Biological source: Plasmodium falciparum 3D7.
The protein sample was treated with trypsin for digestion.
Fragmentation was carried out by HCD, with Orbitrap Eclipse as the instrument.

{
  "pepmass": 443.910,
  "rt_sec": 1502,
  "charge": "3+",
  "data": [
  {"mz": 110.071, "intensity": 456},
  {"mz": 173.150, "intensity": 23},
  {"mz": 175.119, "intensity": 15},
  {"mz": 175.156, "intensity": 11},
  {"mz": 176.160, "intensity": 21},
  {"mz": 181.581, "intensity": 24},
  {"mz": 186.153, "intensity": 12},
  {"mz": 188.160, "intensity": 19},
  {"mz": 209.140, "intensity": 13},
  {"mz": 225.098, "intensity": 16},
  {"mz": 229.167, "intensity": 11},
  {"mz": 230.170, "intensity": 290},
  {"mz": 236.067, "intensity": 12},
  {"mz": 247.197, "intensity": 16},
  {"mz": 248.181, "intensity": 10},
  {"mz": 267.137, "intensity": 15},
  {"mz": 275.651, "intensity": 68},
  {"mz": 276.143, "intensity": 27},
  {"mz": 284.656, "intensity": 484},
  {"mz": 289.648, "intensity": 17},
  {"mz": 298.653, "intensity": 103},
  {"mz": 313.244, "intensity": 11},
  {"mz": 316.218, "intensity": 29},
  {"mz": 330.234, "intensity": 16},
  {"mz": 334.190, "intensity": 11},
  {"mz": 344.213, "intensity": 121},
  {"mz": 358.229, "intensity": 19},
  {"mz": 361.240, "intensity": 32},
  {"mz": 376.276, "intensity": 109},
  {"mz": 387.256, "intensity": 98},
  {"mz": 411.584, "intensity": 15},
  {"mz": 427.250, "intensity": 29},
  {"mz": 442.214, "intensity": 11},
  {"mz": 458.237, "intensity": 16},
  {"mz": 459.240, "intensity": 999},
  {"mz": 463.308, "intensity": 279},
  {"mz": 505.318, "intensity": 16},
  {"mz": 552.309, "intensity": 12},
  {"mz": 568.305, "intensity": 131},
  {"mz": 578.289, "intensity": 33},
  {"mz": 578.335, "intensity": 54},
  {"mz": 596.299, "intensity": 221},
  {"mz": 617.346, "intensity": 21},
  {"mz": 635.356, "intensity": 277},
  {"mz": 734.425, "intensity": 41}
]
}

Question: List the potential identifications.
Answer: (+229.16)-NDHVGDSK(+229.16) (99%)

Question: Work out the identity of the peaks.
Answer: 110.071 = Imm-H, 230.170 = whole tag, 289.648 = b3-H2O++, 298.653 = b3++, 316.218 = a1, 344.213 = b1, 376.276 = y1, 442.214 = b2-NH3, 459.240 = b2, 463.308 = y2, 568.305 = a3, 578.289 = b3-H2O, 578.335 = y3, 596.299 = b3, 617.346 = y4-H2O, 635.356 = y4, 734.425 = y5

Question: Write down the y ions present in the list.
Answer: y1, y2, y3, y4 and y5.

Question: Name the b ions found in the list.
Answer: b1, b2 and b3.

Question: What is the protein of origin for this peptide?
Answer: Uncharacterized protein (PF3D7_1026600, Q8IJD6), residues 696 to 703.

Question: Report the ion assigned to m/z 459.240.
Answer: At m/z 459.240: b2, corresponding to the first 2 residues (ND), charge 1+.